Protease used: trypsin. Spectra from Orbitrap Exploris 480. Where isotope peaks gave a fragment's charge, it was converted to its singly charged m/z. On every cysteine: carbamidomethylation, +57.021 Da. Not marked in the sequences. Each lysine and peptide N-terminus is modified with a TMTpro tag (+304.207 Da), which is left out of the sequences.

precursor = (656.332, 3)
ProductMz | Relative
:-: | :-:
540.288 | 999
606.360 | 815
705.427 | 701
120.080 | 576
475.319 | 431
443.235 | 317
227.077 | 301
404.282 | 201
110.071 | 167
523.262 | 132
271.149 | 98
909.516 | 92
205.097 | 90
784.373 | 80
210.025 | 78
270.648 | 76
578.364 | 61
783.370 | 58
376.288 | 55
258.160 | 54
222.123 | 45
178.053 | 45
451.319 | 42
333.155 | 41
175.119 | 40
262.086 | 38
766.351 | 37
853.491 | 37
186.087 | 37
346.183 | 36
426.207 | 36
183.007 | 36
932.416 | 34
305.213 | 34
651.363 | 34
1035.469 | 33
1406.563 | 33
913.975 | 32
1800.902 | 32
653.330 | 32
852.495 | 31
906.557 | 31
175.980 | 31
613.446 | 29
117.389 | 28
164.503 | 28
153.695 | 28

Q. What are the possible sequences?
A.
1. VAMVFGQM(+15.99)NEPPGNR (confident, 99%)

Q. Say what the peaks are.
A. 120.08 (Imm-F), 175.12 (y1), 186.09 (int. GQ), 205.10 (int. FG), 222.12 (y4^2), 262.09 (int. M(+15.99)N), 270.65 (y5^2), 271.15 (y2-H2O), 305.21 (cleaved tag), 333.16 (int. FGQ), 346.18 (y3), 376.29 (a1), 404.28 (b1), 426.21 (y4-NH3), 443.24 (y4), 475.32 (b2), 523.26 (y5-NH3), 540.29 (y5), 578.36 (a3), 606.36 (b3), 705.43 (b4), 766.35 (y7-NH3), 783.37 (y7), 852.50 (b5), 909.52 (b6)

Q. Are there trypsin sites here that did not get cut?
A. It has none.

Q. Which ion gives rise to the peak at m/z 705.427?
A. The peak at m/z 705.427 is the ion b4, which here means the first 4 residues (VAMV), charge 1+.

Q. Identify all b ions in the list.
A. b1, b2, b3, b4, b5 and b6.

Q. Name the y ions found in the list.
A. y1, y3, y4, y5 and y7.